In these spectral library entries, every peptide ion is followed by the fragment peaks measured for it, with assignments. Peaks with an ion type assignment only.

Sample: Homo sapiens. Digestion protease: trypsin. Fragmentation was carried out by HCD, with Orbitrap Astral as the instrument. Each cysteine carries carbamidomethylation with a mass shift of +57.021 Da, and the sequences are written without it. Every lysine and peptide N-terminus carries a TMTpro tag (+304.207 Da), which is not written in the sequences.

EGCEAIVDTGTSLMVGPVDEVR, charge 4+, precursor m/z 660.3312
155.081	8	internal-GP
159.076	7	internal-TG
175.119	20	y1
254.150	6	internal-VGP
274.187	23	y2
312.156	12	internal-PVD
357.693	21	y6²⁺
403.229	16	y3
434.258	9	b1
491.277	16	b2
518.256	19	y4
617.323	9	y5
623.309	10	a3
651.308	29	b3
714.376	46	y6
752.357	7	a4
754.368	9	y7-NH3
771.398	92	y7
780.349	53	b4
851.388	100	b5
870.468	42	y8
964.473	31	b6
1001.505	19	y9
1063.545	13	b7
1178.567	4	b8
1201.614	6	y11
Posterior probability: 99%

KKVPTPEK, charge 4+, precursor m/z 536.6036
305.214	34	tag ion
339.210	26	y3²⁺
389.737	15	y4²⁺
451.317	68	y1
532.100	26	precursor-H2O⁴⁺
580.359	18	y2
585.412	29	b2²⁺
677.414	100	y3
875.514	38	y5
Posterior probability: 99%

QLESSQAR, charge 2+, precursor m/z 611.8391
112.087	13	imm R-NH3
158.092	18	y1-NH3
175.118	100	y1
229.128	20	y2-NH3
305.213	24	tag ion
374.166	8	internal-SSQA
374.214	17	y3
405.282	6	a1
433.270	43	b1
546.357	28	b2
548.275	57	y5
602.837	10	precursor-H2O²⁺
603.322	15	precursor-NH3²⁺
675.398	27	b3
677.320	17	y6
744.418	10	b4-H2O
762.430	10	b4
790.405	24	y7
849.467	15	b5
977.521	13	b6
1048.551	30	b7
Posterior probability: 99%